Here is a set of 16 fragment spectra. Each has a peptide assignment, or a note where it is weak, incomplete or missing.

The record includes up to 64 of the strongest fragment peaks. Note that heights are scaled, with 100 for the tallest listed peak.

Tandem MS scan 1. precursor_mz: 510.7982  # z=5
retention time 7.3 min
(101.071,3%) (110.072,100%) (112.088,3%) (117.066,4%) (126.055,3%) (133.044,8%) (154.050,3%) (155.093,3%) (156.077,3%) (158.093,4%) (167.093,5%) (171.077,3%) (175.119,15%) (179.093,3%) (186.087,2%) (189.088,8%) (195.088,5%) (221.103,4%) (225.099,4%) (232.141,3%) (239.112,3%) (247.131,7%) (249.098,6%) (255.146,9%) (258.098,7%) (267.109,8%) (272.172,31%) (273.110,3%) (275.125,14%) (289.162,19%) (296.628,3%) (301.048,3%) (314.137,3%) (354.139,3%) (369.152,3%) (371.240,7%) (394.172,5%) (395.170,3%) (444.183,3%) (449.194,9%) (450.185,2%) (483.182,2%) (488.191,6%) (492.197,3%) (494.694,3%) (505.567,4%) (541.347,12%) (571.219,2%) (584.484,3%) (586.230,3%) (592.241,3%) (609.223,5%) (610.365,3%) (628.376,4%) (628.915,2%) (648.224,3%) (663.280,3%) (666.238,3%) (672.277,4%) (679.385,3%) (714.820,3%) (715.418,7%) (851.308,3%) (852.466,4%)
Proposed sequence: SEHEHC[Carbamidomethyl]GHGHQHEH[Carbamidomethyl]GQC[Carbamidomethyl]C[Carbamidomethyl]GGR, probability 50%; SEHEHC[Carbamidomethyl]GHGHQH[Carbamidomethyl]EHGQC[Carbamidomethyl]C[Carbamidomethyl]GGR, probability 5%; SEHEHC[Carbamidomethyl]GHGH[Carbamidomethyl]QHEHGQC[Carbamidomethyl]C[Carbamidomethyl]GGR, probability 5%; SEHEHC[Carbamidomethyl]GH[Carbamidomethyl]GHQHEHGQC[Carbamidomethyl]C[Carbamidomethyl]GGR, probability 5%
Annotation (best match):
  175.119 y1
  232.141 y2
  289.162 y3
  449.194 y4
  225.099 y4^2
  609.223 y5
  369.152 y6^2
  494.694 y8^2
  354.139 b3
  483.182 b4
  586.230 b14^3
  158.093 y1-NH3
  189.088 a2
  167.093 int GH-CO
  186.087 int GQ
  195.088 int GH
  239.112 int EH-CO
  249.098 int EH-H2O
  267.109 int EH
  395.170 int QHE
  101.071 imm. Q
  110.072 imm. H
  112.088 imm. R-NH3
  133.044 imm. C(cam)

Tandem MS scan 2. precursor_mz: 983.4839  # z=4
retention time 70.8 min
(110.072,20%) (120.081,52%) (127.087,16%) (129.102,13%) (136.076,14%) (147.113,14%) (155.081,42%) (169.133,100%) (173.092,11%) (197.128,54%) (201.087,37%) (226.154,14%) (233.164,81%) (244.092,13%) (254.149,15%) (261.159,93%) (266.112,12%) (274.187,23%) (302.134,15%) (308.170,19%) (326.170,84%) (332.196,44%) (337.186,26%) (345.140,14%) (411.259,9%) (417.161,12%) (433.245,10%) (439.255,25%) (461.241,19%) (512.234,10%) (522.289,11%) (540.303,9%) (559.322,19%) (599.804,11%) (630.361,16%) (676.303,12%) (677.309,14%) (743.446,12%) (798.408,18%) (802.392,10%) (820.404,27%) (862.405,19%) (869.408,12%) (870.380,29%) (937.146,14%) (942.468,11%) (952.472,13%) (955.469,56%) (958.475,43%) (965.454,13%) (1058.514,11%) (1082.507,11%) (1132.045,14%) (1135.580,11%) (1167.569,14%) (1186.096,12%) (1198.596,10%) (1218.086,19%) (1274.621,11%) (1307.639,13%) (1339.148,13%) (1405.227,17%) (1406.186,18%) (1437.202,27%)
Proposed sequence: unidentified

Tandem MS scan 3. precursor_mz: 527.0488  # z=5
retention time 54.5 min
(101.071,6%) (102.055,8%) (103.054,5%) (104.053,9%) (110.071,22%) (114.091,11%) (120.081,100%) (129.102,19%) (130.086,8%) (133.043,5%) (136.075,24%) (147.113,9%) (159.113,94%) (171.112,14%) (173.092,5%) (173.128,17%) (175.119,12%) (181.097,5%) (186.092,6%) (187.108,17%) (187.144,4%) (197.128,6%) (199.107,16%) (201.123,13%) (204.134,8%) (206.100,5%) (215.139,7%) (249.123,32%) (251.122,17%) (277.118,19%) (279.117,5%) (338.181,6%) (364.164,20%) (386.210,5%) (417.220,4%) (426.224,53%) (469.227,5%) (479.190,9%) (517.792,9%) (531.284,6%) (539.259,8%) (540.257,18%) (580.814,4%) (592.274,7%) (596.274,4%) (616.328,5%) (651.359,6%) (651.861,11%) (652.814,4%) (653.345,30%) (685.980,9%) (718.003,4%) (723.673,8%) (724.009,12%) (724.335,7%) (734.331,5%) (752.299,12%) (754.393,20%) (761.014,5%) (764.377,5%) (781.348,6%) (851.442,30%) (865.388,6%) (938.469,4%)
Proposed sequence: SVFELTQQHHHDH[Carbamidomethyl]LIC[Carbamidomethyl]LDC[Carbamidomethyl]GK, probability 20%; SVFELTQQHHH[Carbamidomethyl]DHLIC[Carbamidomethyl]LDC[Carbamidomethyl]GK, probability 20%; SVFELTQQHH[Carbamidomethyl]HDHLIC[Carbamidomethyl]LDC[Carbamidomethyl]GK, probability 20%; SVFELTQQH[Carbamidomethyl]HHDHLIC[Carbamidomethyl]LDC[Carbamidomethyl]GK, probability 5%
Annotation (best match):
  147.113 y1
  204.134 y2
  364.164 y3
  479.190 y4
  592.274 y5
  752.299 y6
  865.388 y7
  781.348 y12^2
  685.980 y16^3
  723.673 y17^3
  187.108 b2
  129.102 y1-H2O
  130.086 y1-NH3
  159.113 a2
  101.071 imm. Q
  102.055 imm. E
  110.071 imm. H
  120.081 imm. F
  133.043 imm. C(cam)
  724.009 y17^3 13C

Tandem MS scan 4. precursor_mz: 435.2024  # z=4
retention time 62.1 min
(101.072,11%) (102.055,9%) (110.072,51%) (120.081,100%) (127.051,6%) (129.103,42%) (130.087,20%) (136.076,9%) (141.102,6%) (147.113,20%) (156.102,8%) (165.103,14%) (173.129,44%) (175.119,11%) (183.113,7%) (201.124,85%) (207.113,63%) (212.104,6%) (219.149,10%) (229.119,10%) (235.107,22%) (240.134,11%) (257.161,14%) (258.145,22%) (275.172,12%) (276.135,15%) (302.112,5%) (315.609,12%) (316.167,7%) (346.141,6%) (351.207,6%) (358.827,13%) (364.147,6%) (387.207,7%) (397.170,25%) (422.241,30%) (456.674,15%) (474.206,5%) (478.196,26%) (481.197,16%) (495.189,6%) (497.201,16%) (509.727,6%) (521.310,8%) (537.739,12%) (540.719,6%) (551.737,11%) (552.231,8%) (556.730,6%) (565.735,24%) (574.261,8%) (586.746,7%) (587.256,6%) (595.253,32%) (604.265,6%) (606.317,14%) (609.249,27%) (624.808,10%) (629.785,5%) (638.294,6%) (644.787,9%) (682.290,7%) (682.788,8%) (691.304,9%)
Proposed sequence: DISFEAPNAPHVFQK + a calcium ion in place of two protons (+37.947 Da) (site open), probability 40%
Annotation:
  147.113 y1
  275.172 y2
  422.241 y3
  521.310 y4
  638.294 y11^2
  229.119 b2
  609.249 b11^2
  129.103 y1-H2O
  130.087 y1-NH3
  257.161 y2-H2O
  258.145 y2-NH3
  629.785 y11-NH3^2
  201.124 a2
  101.072 imm. Q
  110.072 imm. H
  120.081 imm. F

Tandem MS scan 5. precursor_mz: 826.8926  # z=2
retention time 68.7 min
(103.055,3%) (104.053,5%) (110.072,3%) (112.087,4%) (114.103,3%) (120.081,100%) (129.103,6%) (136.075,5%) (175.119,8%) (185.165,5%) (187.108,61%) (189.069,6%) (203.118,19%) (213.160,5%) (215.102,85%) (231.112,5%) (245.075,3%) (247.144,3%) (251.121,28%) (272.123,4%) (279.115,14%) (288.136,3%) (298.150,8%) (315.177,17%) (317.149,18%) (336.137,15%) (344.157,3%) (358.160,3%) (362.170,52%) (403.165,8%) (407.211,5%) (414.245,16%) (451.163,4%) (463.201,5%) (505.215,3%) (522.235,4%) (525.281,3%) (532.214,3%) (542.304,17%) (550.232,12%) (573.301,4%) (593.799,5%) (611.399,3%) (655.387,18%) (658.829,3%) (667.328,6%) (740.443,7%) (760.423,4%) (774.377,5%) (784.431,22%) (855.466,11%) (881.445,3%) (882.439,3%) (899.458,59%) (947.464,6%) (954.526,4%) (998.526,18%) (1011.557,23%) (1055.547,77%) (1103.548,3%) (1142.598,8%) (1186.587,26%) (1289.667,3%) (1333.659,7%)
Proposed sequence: no reliable match

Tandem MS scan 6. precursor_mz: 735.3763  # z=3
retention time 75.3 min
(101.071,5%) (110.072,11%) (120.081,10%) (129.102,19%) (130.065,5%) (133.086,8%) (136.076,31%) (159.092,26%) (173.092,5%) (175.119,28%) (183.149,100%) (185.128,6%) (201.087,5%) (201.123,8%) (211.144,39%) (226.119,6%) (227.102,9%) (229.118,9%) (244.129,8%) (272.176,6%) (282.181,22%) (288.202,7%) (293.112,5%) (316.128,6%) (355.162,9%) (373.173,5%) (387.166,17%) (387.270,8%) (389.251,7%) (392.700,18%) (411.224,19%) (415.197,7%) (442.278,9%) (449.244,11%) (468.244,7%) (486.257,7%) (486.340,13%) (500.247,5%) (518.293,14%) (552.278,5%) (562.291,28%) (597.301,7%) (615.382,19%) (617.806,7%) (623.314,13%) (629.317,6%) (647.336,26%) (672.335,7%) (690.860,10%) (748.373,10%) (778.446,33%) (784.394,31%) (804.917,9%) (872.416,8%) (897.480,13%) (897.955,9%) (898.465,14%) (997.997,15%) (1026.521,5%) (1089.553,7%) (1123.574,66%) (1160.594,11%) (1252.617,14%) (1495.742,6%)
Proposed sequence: LDLDTASSQLAD[Dehydrated]DVYEVVLR, probability 40%; LDLDTASSQLADD[Dehydrated]VYEVVLR, probability 40%
Annotation (best match):
  175.119 y1
  288.202 y2
  387.270 y3
  486.340 y4
  615.382 y5
  778.446 y6
  1089.553 y9
  1160.594 y10
  229.118 b2
  629.317 b6
  201.123 a2
  101.071 imm. Q
  136.076 imm. Y

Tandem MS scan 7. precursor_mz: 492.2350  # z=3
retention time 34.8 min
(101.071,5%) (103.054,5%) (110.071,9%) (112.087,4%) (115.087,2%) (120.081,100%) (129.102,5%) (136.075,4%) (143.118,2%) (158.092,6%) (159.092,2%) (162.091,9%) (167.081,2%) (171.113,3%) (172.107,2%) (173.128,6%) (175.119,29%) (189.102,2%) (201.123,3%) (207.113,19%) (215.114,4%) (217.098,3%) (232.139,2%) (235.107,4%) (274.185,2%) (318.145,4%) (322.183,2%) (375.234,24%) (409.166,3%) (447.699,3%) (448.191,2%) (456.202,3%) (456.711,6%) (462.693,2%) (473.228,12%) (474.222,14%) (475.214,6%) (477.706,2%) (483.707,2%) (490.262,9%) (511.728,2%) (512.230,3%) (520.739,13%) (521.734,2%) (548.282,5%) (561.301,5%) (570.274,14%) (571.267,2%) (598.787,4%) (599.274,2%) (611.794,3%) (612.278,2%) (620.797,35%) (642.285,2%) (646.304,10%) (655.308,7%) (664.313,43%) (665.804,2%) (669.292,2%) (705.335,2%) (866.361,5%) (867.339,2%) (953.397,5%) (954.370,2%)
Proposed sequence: no reliable match

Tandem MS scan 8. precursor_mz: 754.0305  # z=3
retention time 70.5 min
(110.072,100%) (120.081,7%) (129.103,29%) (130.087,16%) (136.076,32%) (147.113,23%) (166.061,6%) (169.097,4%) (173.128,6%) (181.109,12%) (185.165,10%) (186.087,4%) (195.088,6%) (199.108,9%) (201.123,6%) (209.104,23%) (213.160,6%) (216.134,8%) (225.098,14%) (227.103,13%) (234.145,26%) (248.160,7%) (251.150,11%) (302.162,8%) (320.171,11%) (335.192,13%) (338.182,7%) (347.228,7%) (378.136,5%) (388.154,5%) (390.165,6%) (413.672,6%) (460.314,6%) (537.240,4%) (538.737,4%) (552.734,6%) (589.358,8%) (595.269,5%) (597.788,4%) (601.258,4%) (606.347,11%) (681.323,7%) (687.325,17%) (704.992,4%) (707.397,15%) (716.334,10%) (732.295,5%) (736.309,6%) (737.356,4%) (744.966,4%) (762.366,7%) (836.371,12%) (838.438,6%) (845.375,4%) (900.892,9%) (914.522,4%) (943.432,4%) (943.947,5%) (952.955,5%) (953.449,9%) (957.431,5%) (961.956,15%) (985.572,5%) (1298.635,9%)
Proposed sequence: ISHGQVDLSELGPNADELLSK + a calcium ion in place of two protons (+37.947 Da) (site open), probability 40%
Annotation:
  147.113 y1
  234.145 y2
  347.228 y3
  460.314 y4
  589.358 y5
  762.366 y14^2
  961.956 y18^2
  687.325 y19^3
  716.334 y20^3
  201.123 b2
  338.182 b3
  737.356 b7
  552.734 b10^2
  836.371 b16^2
  900.892 b17^2
  957.431 b18^2
  129.103 y1-H2O
  130.087 y1-NH3
  216.134 y2-H2O
  952.955 y18-H2O^2
  953.449 y18-NH3^2
  320.171 b3-H2O
  173.128 a2
  186.087 int GQ
  195.088 int HG
  225.098 int SH
  110.072 imm. H

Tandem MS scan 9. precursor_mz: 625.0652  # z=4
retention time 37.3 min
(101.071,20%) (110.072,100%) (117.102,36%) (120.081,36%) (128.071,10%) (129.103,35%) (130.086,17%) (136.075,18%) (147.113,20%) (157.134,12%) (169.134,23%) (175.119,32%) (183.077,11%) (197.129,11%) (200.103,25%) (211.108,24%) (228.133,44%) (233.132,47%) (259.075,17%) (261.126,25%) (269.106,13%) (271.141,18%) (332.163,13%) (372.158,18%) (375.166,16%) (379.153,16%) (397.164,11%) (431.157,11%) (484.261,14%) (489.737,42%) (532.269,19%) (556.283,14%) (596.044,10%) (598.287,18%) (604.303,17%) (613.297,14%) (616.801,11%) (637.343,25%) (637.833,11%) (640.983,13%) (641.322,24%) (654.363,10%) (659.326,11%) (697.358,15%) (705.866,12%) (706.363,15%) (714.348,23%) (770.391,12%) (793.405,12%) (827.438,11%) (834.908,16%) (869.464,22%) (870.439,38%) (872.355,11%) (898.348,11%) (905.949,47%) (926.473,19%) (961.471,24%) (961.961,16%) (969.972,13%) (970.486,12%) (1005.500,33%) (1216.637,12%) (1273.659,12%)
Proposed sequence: VQM[Oxidation]LAQAAEEHPLH[Carbamidomethyl]GGTGIAHTR, probability 35%; VQM[Oxidation]LAQAAEEHPLHGGTGIAH[Carbamidomethyl]TR, probability 10%
Annotation (best match):
  175.119 y1
  484.261 y4
  654.363 y6
  869.464 y9
  532.269 y10^2
  1273.659 y12
  637.343 y12^2
  705.866 y13^2
  770.391 y14^2
  834.908 y15^2
  870.439 y16^2
  905.949 y17^2
  604.303 y17^3
  969.972 y18^2
  1005.500 y19^2
  228.133 b2
  375.166 b3
  697.358 y13-NH3^2
  961.471 y18-NH3^2
  211.108 b2-NH3
  200.103 int AQ
  233.132 int M[Oxidation]L-CO
  261.126 int M[Oxidation]L
  271.141 int AQA
  332.163 int M[Oxidation]LA
  101.071 imm. Q
  110.072 imm. H
  706.363 y13^2 13C

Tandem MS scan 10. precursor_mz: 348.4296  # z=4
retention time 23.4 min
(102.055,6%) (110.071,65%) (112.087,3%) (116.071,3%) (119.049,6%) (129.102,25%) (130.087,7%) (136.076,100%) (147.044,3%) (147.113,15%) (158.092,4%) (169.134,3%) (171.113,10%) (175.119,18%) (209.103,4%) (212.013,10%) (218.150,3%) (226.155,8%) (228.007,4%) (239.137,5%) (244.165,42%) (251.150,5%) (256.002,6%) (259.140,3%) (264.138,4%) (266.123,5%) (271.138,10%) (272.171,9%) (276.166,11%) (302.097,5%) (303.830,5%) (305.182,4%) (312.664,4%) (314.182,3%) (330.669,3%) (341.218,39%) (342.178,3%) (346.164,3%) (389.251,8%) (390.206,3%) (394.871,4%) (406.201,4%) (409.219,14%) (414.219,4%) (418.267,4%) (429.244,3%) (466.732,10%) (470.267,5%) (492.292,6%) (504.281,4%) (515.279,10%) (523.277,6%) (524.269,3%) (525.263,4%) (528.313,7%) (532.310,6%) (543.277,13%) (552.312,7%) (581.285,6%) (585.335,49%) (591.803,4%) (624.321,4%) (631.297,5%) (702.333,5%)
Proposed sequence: AHHLDAH[Carbamidomethyl]YITR, probability 60%; AHHLD[Carbamidomethyl]AHYITR, probability 10%
Annotation (best match):
  175.119 y1
  276.166 y2
  389.251 y3
  552.312 y4
  409.219 y6^2
  466.732 y7^2
  523.277 y8^2
  591.803 y9^2
  394.871 y9^3
  330.669 y10^4
  209.103 b2
  346.164 b3
  406.201 b10^3
  158.092 y1-NH3
  259.140 y2-NH3
  251.150 int HL
  266.123 int AH[Carbamidomethyl]
  110.071 imm. H
  112.087 imm. R-NH3
  136.076 imm. Y

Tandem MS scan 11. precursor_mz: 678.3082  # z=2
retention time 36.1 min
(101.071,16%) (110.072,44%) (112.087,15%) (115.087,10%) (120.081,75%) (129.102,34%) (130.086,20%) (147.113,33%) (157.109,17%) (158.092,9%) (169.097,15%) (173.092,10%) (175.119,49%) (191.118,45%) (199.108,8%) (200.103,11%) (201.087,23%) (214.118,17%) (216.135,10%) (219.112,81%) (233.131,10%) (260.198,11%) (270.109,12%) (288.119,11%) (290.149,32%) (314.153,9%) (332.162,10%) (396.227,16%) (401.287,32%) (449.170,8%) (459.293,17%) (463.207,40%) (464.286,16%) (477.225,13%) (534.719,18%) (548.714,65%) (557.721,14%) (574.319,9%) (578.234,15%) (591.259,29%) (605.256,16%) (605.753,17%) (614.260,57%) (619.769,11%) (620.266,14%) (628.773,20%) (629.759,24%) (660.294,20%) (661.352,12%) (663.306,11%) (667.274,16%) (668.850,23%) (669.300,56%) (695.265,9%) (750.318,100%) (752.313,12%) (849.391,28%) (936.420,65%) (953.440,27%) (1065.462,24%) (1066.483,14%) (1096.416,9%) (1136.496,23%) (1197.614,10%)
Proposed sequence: VNQSDISDAQIK with a calcium ion in place of two protons (+37.947 Da) (unlocalised), probability 75%
Annotation:
  147.113 y1
  260.198 y2
  459.293 y4
  574.319 y5
  661.352 y6
  628.773 y11^2
  214.118 b2
  695.265 b6
  1096.416 b10
  129.102 y1-H2O
  130.086 y1-NH3
  619.769 y11-H2O^2
  620.266 y11-NH3^2
  667.274 a6
  669.300 precursor-H2O^2
  101.071 imm. Q

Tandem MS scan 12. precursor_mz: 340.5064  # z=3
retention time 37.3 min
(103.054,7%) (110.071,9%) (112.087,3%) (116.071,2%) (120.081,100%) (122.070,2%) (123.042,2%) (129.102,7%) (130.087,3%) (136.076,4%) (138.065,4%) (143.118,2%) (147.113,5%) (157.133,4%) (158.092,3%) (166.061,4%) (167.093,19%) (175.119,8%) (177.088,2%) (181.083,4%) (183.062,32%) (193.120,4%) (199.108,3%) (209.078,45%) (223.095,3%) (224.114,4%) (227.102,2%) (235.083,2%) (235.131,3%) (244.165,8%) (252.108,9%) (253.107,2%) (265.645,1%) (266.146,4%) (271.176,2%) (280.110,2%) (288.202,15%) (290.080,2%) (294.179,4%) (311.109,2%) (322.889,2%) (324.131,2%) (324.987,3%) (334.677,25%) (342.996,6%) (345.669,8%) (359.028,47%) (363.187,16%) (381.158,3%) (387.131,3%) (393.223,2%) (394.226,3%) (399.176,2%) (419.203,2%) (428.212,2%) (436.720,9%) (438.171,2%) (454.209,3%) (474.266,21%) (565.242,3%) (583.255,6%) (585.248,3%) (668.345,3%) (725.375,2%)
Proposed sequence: FFGH[Carbamidomethyl]GELR, probability 70%
Annotation:
  175.119 y1
  288.202 y2
  474.266 y4
  668.345 y5
  334.677 y5^2
  363.187 y6^2
  436.720 y7^2
  158.092 y1-NH3
  271.176 y2-NH3
  428.212 y7-NH3^2
  224.114 int GH[Carbamidomethyl]-CO
  252.108 int GH[Carbamidomethyl]
  399.176 int FGH[Carbamidomethyl]
  438.171 int GH[Carbamidomethyl]GE
  110.071 imm. H
  112.087 imm. R-NH3
  120.081 imm. F

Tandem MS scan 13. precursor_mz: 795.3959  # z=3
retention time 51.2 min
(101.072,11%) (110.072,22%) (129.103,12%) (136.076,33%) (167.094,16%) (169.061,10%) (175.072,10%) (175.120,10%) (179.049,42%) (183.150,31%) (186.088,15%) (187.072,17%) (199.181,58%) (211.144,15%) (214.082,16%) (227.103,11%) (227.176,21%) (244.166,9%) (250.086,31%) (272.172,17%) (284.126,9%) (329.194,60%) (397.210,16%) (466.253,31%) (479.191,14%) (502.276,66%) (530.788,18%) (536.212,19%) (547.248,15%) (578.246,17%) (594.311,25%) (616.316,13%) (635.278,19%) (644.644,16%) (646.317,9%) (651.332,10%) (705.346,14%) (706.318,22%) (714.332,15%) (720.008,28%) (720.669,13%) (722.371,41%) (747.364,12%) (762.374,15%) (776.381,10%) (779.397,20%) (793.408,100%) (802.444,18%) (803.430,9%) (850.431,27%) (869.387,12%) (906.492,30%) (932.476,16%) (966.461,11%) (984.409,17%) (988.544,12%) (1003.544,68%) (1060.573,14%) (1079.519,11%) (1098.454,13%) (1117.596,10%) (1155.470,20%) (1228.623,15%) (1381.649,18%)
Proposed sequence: LLPEH[Carbamidomethyl]DVAYDGNPLAQQHGPR, probability 65%; LLPEHD[Carbamidomethyl]VAYDGNPLAQQHGPR, probability 5%
Annotation (best match):
  175.120 y1
  272.172 y2
  329.194 y3
  466.253 y4
  594.311 y5
  722.371 y6
  793.408 y7
  397.210 y7^2
  906.492 y8
  1003.544 y9
  502.276 y9^2
  1117.596 y10
  966.461 y17^2
  1079.519 y19^2
  720.008 y19^3
  227.176 b2
  762.374 b6
  932.476 b8
  1381.649 b12
  705.346 y6-NH3
  776.381 y7-NH3
  199.181 a2
  183.150 int LP-CO
  211.144 int LP
  227.103 int PE
  536.212 int PEH[Carbamidomethyl]D
  635.278 int PEH[Carbamidomethyl]DV
  706.318 int PEH[Carbamidomethyl]DVA
  101.072 imm. Q
  110.072 imm. H
  136.076 imm. Y

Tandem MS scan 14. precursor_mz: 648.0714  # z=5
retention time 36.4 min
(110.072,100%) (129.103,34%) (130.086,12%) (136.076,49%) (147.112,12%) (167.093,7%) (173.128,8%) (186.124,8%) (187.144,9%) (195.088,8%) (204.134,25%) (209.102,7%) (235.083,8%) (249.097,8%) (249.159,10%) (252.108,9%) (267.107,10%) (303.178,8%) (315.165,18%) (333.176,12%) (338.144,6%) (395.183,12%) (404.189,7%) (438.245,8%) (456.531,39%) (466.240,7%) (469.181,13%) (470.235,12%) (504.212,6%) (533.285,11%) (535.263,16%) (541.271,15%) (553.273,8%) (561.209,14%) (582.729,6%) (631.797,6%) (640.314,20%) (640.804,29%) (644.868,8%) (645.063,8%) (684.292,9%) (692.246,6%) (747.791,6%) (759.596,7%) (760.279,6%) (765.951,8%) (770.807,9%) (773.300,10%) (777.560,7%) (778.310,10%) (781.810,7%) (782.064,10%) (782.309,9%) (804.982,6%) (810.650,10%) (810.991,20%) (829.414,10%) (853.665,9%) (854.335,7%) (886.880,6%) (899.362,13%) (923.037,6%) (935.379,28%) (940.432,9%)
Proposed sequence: LTNHSLYLYGHC[Carbamidomethyl]AEGDC[Carbamidomethyl]REDEHAHEGK with a potassium ion in place of a proton (+37.956 Da) (unlocalised), probability 40%
Annotation:
  147.112 y1
  204.134 y2
  333.176 y3
  167.093 y3^2
  470.235 y4
  541.271 y5
  404.189 y7^2
  684.292 y11^2
  456.531 y11^3
  692.246 y17^3
  466.240 b4
  553.273 b5
  829.414 b7
  935.379 b16^2
  810.650 b20^3
  853.665 b21^3
  899.362 b22^3
  923.037 b23^3
  129.103 y1-H2O
  130.086 y1-NH3
  186.124 y2-H2O
  315.165 y3-H2O
  395.183 y7-H2O^2
  535.263 b5-H2O
  187.144 a2
  438.245 a4
  195.088 int GH
  209.102 int HA
  249.097 int EH-H2O
  252.108 int NH
  267.107 int EH
  338.144 int EHA
  561.209 int DC[Carbamidomethyl]RE
  110.072 imm. H
  136.076 imm. Y
  810.991 b20^3 13C

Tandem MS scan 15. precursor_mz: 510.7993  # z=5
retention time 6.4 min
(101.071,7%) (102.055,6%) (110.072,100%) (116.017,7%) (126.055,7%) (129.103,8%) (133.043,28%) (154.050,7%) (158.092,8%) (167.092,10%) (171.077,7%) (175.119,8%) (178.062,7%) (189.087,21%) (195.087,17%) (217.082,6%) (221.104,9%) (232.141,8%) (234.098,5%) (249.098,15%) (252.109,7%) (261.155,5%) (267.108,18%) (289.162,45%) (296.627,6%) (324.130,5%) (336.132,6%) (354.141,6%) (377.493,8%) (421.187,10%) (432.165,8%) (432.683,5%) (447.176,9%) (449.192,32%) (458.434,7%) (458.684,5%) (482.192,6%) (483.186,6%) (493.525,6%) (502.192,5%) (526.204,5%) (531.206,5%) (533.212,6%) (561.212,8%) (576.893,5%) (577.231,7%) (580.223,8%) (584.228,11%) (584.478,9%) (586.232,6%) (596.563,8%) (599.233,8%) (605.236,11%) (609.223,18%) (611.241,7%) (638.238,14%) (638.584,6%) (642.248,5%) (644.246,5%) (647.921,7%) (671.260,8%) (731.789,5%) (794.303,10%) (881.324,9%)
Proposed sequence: unidentified

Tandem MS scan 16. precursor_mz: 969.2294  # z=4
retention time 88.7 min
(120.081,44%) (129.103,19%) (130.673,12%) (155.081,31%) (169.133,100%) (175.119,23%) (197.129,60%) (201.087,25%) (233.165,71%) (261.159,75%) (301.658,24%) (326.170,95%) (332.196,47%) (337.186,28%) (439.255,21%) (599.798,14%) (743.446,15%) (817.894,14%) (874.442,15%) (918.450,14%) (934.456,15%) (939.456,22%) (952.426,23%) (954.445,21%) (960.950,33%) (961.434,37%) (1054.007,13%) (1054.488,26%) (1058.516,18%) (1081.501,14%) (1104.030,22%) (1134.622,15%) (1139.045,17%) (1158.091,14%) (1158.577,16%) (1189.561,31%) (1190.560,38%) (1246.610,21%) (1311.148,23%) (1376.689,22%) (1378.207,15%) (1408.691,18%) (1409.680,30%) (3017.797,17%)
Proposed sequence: FLAETDQGPVPVEITAVEDDHVVVDGNHM[Oxidation]LAGQNLK, probability 40%
Annotation:
  743.446 y7
  599.798 y11^2
  874.442 y16^2
  1054.007 y19^2
  1139.045 y21^2
  1189.561 y22^2
  1408.691 y26^2
  939.456 y26^3
  261.159 b2
  332.196 b3
  1058.516 b10
  129.103 y1-H2O
  1376.689 y26-CH4SO^2
  233.165 a2
  326.170 int PVE
  439.255 int PVEI
  120.081 imm. F

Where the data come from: The sample was digested using trypsin. Fragmentation was carried out by HCD, with Q Exactive HF as the instrument.